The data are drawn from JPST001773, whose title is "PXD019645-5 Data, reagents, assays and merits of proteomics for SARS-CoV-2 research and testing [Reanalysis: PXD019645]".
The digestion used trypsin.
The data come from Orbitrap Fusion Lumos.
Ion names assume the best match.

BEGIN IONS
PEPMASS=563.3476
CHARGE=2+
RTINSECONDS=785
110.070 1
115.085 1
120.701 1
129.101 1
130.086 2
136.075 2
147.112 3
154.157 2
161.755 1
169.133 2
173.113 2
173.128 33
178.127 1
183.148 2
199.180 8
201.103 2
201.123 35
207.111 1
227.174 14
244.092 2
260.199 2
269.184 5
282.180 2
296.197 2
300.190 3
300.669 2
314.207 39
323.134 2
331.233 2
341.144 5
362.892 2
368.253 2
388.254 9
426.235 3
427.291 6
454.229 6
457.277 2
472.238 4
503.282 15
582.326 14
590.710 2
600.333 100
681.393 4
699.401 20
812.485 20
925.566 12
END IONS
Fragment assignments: y1+ +K (147.112); y7+ (699.401); y8+ +L (812.485); y9+ +I (925.566); b2+ +TV (201.123); b3+ +I (314.207); b4+ +L (427.291); y1-H2O+ (129.101); y1-NH3+ (130.086); y7-H2O+ (681.393); b3-H2O+ (296.197); a2+ (173.128); IL-CO internal (199.180); IL internal (227.174); LPA internal (282.180)
Assignment: TVILGLPAVDK - 90%
Formula: C52H92N12O15; Intensity explained: 50%; Bond coverage: 4 of 10